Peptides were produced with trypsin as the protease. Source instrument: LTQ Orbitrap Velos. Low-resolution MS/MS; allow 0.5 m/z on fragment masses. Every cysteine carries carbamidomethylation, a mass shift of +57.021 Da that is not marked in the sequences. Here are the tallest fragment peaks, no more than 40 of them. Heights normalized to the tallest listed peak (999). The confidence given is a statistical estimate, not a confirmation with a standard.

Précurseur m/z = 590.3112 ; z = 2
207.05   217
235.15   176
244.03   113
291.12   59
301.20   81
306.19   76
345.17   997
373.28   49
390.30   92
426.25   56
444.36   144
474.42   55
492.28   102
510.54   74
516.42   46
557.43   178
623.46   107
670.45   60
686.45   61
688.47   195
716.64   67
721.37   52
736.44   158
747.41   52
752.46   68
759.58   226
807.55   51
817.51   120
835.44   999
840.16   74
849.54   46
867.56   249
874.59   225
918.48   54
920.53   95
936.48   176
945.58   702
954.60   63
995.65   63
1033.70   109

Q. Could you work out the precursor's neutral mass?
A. 1178.608 Da, found by subtracting 1.00728 from the m/z and multiplying the difference by 2.

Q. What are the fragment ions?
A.
345.17  y3
444.36  y4
557.43  y5
688.47  y6
759.58  y7
874.59  y8
945.58  y9
235.15  b2
306.19  b3
492.28  b5
623.46  b6
736.44  b7
835.44  b8
936.48  b9
1033.70  b10
426.25  y4-H2O
670.45  y6-H2O
817.51  b8-H2O
918.48  b9-H2O
207.05  a2
807.55  a8

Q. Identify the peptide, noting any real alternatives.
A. AYADAMLVTPK, confident, 99%

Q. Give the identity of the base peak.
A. The ion observed at m/z 835.44 is b8. It represents the first 8 residues (AYADAMLV), charge 1+.

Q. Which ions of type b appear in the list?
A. b2, b3, b5, b6, b7, b8, b9 and b10.